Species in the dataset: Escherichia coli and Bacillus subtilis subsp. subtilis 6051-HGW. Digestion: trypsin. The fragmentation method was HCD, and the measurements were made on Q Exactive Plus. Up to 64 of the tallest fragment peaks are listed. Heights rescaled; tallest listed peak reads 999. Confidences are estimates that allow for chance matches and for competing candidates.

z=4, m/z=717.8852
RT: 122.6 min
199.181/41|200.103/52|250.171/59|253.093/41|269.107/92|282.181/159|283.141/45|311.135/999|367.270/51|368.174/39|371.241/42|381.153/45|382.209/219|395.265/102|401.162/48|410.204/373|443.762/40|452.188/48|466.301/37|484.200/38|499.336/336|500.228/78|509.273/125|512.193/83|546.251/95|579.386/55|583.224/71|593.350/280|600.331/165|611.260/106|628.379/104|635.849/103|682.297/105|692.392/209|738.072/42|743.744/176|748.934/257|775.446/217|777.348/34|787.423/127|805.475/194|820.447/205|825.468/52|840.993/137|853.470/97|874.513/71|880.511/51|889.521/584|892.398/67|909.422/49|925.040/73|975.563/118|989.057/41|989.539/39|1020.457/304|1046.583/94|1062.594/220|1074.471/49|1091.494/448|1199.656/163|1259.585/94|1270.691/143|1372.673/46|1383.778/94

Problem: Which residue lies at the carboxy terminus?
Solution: K, lysine.

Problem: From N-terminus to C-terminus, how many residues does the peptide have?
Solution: 26 residues long.

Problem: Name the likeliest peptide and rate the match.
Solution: [Gln->pyro-Glu]-QAQVVMHDQAPALIIAHSTVFEPVRK
Estimated probability: 99%

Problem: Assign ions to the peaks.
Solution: [(200.103, "int(AQ)"), (250.171, "y4++"), (253.093, "int(HD)"), (269.107, "int(MH)"), (282.181, "int(PAL)"), (283.141, "a3"), (311.135, "b3"), (368.174, "int(VMH)"), (381.153, "int(HDQ)"), (382.209, "a4"), (395.265, "int(PALI)"), (410.204, "b4"), (452.188, "int(HDQA)"), (499.336, "y4"), (509.273, "b5"), (512.193, "int(MHDQ)"), (546.251, "b10++"), (579.386, "int(PALIIA)"), (593.350, "y16+++"), (600.331, "y10++"), (628.379, "y5"), (635.849, "y11++"), (692.392, "y12++"), (743.744, "y20+++"), (748.934, "y13++"), (775.446, "y6"), (787.423, "y21+++"), (805.475, "y14++"), (820.447, "y22+++"), (840.993, "y15++"), (853.470, "y23+++"), (874.513, "y7"), (880.511, "y16-H2O++"), (889.521, "y16++"), (892.398, "b8"), (925.040, "y17++"), (975.563, "y8"), (1020.457, "b9"), (1046.583, "y19++"), (1062.594, "y9"), (1074.471, "b10-NH3"), (1091.494, "b10"), (1199.656, "y10"), (1259.585, "b12"), (1270.691, "y11"), (1372.673, "b13"), (1383.778, "y12")]

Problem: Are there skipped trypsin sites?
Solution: 1, C-terminal to R25.

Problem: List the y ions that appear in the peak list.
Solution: y4, y5, y6, y7, y8, y9, y10, y11, y12, y13, y14, y15, y16, y17, y19, y20, y21, y22 and y23.

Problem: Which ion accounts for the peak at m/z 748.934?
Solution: Peak at m/z 748.934, assigned y13++: the last 13 residues (IIAHSTVFEPVRK), charge 2+.